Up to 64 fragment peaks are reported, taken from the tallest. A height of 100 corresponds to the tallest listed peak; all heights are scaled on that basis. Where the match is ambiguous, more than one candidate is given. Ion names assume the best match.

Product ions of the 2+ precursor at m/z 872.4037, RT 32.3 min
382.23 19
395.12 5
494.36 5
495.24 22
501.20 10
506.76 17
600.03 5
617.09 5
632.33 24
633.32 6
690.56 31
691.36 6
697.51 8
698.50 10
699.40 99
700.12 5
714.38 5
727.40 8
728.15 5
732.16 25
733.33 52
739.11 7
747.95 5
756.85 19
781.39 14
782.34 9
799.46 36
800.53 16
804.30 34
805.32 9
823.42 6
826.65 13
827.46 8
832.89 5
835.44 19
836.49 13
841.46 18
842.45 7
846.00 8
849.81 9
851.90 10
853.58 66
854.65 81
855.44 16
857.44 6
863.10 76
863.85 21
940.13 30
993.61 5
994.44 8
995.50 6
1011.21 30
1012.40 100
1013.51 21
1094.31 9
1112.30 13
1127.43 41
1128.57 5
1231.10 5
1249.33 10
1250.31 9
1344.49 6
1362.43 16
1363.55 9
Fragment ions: 382.23 is y3; 495.24 is y4; 632.33 is y5; 733.33 is y6; 804.30 is y7; 1012.40 is y9; 506.76 is y9^2+; 1127.43 is y10; 699.40 is y13^2+; 756.85 is y14^2+; 617.09 is b6; 732.16 is b7; 940.13 is b9; 1011.21 is b10; 1112.30 is b11; 1249.33 is b12; 1362.43 is b13; 857.44 is y8-H2O; 994.44 is y9-H2O; 501.20 is b5-NH3; 600.03 is b6-NH3; 1094.31 is b11-H2O; 1344.49 is b13-H2O; 863.10 is prec-H2O^2+; 633.32 is y5 iso1; 805.32 is y7 iso1; 1013.51 is y9 iso1; 1128.57 is y10 iso1; 1250.31 is b12 iso1; 1363.55 is b13 iso1
Leading candidate: AC[Carbamidomethyl]DGNVDHAATHISNR[Label:13C(6)]
Chance of being right: 0.99
PTMs: carbamidomethylation on C2 and a heavy SILAC label on R16
Calculated mass: 1742.7850 Da
Explained intensity: 60%
Cleavages seen: 9 of 15
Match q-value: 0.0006
Protein match: NEDD8 ultimate buster 1 (Nub1, P54729)
Protein positions: 398-413
Observed mass: 1742.793 Da
Order not shown by the fragments: A1-C2, G4-V6, H8-A9, S14-R16

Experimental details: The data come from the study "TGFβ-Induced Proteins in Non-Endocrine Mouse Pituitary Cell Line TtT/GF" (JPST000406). The sample is from Mus musculus. Conditions of this sample: strain: TtT/GF; material: cultured cells; silac mix: vehicle (light) and SB431542 TGFβ receptor I inhibitor (heavy); fraction: fraction 13. The protease used was trypsin. The instrument in this experiment was LTQ Orbitrap. Fragments were measured at unit resolution, so match them within 0.5 m/z.